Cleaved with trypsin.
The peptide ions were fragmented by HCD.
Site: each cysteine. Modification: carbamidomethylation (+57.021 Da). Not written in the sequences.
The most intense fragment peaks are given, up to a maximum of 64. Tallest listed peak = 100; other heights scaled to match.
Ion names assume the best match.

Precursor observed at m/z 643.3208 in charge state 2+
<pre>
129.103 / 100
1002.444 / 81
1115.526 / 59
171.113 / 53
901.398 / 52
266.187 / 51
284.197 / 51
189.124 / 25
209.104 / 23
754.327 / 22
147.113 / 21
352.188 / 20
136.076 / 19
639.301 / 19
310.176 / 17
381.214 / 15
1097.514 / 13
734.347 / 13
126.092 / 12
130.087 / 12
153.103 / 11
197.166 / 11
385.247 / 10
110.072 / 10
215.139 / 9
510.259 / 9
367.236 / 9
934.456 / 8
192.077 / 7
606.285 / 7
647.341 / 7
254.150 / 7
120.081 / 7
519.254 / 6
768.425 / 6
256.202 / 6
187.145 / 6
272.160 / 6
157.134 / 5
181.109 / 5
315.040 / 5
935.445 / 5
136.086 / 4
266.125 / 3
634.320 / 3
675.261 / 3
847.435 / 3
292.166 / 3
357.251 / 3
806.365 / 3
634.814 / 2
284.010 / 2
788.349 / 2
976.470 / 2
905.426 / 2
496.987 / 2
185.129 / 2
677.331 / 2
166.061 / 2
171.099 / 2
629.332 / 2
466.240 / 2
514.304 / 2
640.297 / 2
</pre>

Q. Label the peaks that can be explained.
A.
| m/z | ion |
|---|---|
| 147.113 | y1 |
| 310.176 | y2 |
| 381.214 | y3 |
| 510.259 | y4 |
| 639.301 | y5 |
| 754.327 | y6 |
| 901.398 | y7 |
| 1002.444 | y8 |
| 1115.526 | y9 |
| 171.113 | b1 |
| 284.197 | b2 |
| 385.247 | b3 |
| 647.341 | b5 |
| 905.426 | b7 |
| 976.470 | b8 |
| 129.103 | y1-18 |
| 130.087 | y1-17 |
| 292.166 | y2-18 |
| 1097.514 | y9-18 |
| 266.187 | b2-18 |
| 367.236 | b3-18 |
| 514.304 | b4-18 |
| 629.332 | b5-18 |
| 256.202 | a2 |
| 357.251 | a3 |
| 634.320 | prec-18^2 |
| 187.145 | int(LT-28) |
| 215.139 | int(LT) |
| 120.081 | imm F |
| 136.076 | imm Y |

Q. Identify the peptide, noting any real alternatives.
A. {"[+42.0106]-KLTFDEEAYK": "99%"}